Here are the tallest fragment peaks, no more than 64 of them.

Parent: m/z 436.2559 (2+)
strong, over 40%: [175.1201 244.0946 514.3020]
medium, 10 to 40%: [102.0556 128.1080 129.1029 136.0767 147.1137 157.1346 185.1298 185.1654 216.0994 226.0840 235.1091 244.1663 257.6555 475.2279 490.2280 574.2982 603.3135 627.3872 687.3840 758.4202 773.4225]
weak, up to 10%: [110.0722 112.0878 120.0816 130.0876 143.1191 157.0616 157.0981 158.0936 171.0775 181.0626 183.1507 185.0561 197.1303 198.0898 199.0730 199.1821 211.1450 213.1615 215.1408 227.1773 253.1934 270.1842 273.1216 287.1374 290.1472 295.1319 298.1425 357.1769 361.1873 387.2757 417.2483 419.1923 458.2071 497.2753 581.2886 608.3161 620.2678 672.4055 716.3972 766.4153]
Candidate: IAIVNADR (prob. 99%)
Monoisotopic mass: 870.4923 Da | Share of listed intensity explained: 31% | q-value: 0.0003 | Residues the ladder does not order: none
Ion assignments: 112.0878 is imm R-NH3; 157.1346 is a2; 158.0936 is y1-NH3; 175.1201 is y1; 185.1298 is b2; 273.1216 is y2-NH3; 290.1472 is y2; 361.1873 is y3; 458.2071 is y4-NH3; 475.2279 is y4; 574.2982 is y5; 687.3840 is y6; 758.4202 is y7

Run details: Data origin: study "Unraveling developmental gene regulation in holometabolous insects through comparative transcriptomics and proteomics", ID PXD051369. Sampled organism(s): Bombyx mori. Conditions of this sample: material: whole animal; time: egg, freshly laid (white); stage: egg. Digestion enzyme: trypsin. These are HCD spectra acquired on Orbitrap Exploris 480.